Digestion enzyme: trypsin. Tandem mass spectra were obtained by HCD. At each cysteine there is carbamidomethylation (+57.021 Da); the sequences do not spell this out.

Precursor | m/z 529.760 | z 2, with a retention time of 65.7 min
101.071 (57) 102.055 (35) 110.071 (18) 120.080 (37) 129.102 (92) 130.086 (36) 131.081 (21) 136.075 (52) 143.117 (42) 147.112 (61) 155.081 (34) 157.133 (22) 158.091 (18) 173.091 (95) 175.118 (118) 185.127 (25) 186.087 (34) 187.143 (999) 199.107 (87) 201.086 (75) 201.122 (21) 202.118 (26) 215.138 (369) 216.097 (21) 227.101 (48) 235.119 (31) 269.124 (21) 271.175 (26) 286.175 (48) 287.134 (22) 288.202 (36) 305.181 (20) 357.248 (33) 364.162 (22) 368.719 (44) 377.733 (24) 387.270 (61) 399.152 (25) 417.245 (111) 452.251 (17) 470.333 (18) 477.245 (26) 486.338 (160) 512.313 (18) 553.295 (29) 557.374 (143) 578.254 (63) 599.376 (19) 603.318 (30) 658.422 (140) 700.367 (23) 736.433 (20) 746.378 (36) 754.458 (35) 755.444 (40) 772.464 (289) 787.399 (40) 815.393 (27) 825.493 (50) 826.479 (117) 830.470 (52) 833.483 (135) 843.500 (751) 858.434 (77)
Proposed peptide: AEASFTFGTK 0.90
Explained intensity: 12%
Backbone bonds with an ion: 7 of 9
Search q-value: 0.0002
Residues the ladder does not order: A1-E2, G8-T9
Peak assignments:
147.112 y1
305.181 y3
452.251 y4
553.295 y5
700.367 y6
787.399 y7
858.434 y8
201.086 b2
129.102 y1-18
130.086 y1-17
173.091 a2
102.055 immonium E
120.080 immonium F